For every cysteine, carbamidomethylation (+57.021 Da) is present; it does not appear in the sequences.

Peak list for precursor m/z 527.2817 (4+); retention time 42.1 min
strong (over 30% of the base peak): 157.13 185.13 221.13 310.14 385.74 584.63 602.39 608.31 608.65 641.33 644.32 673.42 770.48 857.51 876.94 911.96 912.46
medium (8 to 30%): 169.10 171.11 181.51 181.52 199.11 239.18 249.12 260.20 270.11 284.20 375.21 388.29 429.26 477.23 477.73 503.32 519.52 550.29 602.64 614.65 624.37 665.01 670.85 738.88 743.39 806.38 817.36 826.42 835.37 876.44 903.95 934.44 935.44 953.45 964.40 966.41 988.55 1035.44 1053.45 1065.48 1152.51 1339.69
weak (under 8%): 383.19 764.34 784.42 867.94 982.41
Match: LAVAGAFHTSYMSPAVDKLK
How sure: 99%
Modifications: none | Intensity explained: 66% | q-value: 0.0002 | From protein: Malonyl-CoA:ACP transacylase (MAT) domain-containing protein (CHLRE_14g621650v5, A0A2K3CY26) | Taxon: Chlamydomonas reinhardtii | Neutral mass: 2105.098 Da | Residues the ladder does not order: G5-F7, T9-Y11, L19-K20
Fragment annotation: a2 157.13; int. PA 169.10; int. AV 171.11; b2 185.13; y2 260.20; b3 284.20; int. PAVD 383.19; y7(2+) 385.74; y3 388.29; y8(2+) 429.26; y4 503.32; y16(3+) 584.63; y5 602.39; y17(3+) 608.31; y17(3+) iso1 608.65; int. PAVDKL 624.37; y18(3+) 641.33; y19(3+) 665.01; y6 673.42; y13(2+) 738.88; y7 770.48; y8 857.51; y16(2+) 876.44; y16(2+) iso1 876.94; y17(2+) 911.96; y17(2+) iso1 912.46; y9 988.55; y12 1339.69

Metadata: Sampled organism(s): Chlamydomonas reinhardtii. Conditions of this sample: strain: CC-4422 (dhc1b-3, mt+); genotype: dhc1b-3 temperature-sensitive dynein-2 heavy chain mutant; material: cilia; treatment: 34 °C for 10 hours, in situ DSSO cross-linking; medium: Tris-acetate-phosphate (TAP); extract: DSSO cross-linked peptides, size exclusion chromatography fraction; fraction: SEC C4. Cleaved with trypsin. The mass spectrometer was Orbitrap Eclipse.